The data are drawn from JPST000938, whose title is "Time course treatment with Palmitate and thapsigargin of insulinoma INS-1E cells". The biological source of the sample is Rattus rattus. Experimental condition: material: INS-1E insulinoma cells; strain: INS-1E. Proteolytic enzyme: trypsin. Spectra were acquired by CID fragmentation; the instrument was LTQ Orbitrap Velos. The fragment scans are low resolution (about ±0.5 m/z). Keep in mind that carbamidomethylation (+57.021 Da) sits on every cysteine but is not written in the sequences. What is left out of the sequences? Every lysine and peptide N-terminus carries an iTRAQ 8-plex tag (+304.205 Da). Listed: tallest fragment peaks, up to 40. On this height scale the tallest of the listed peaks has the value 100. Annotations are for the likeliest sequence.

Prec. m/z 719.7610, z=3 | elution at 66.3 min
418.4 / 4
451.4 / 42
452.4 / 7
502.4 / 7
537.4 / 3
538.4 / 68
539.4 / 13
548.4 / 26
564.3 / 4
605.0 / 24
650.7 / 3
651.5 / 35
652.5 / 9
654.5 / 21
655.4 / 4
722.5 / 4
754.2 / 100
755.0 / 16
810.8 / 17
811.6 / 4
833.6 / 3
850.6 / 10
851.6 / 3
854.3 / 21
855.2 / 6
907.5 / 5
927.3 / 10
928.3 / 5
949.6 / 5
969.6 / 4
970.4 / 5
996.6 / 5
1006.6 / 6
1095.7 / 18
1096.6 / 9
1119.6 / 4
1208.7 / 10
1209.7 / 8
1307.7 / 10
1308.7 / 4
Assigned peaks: b1 at 418.4; y1 at 451.4; y1 13C at 452.4; y2 at 538.4; y2 13C at 539.4; b7^2 at 548.4; b8^2 at 605.0; y3 at 651.5; y3 13C at 652.5; b9^2 at 654.5; y4 at 722.5; b11^2 at 754.2; b12^2 at 810.8; y5-17 at 833.6; y5 at 850.6; y5 13C at 851.6; b13^2 at 854.3; y6 at 949.6; b6 at 996.6; b7 at 1095.7; b7 13C at 1096.6; b8 at 1208.7; b8 13C at 1209.7; b9 at 1307.7; b9 13C at 1308.7
Assignment: LTTDFNVIVQALSK
Confidence in the match: near certain, 99%
Formula: C84[13C]14H165N23[15N]2O28
Calculated monoisotopic mass: 2156.2666 Da
Error: -2.5 ppm
Intensity explained: 85%
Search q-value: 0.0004
Precursor neutral mass: 2156.261 Da
Order taken from the database: T2-N6